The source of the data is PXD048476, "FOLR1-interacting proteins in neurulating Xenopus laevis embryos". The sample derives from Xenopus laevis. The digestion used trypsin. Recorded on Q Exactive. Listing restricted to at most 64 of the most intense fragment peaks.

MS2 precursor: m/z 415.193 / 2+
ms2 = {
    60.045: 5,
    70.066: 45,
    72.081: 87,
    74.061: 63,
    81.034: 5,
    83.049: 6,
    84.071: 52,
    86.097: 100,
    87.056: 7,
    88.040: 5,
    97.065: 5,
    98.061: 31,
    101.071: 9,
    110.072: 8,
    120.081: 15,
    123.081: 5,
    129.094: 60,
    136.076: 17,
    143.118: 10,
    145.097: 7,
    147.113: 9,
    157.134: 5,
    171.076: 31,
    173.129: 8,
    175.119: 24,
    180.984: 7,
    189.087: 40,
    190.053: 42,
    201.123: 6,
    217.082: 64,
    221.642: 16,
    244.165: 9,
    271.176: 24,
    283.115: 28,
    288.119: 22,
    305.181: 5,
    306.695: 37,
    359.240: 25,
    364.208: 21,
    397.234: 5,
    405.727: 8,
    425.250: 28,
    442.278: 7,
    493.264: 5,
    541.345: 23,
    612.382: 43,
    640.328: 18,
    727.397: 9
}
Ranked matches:
1. (ac)-M(ox)FSTSAK | 90%
PTMs: acetylation on the N-terminus and oxidation on M1
Calculated mass: 828.3688 Da
Share of listed intensity explained: 15%
Bonds covered: 4 of 6
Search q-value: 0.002
Measured neutral mass: 828.371 Da
Order taken from the database: S3-T4, S5-A6
Ions assigned: {"immonium S": 60.045, "immonium T": 74.061, "immonium F": 120.081, "y_1": 147.113, "b_1": 190.053, "y_2-NH3": 201.123, "y_3": 305.181, "y_5": 493.264, "y_6": 640.328}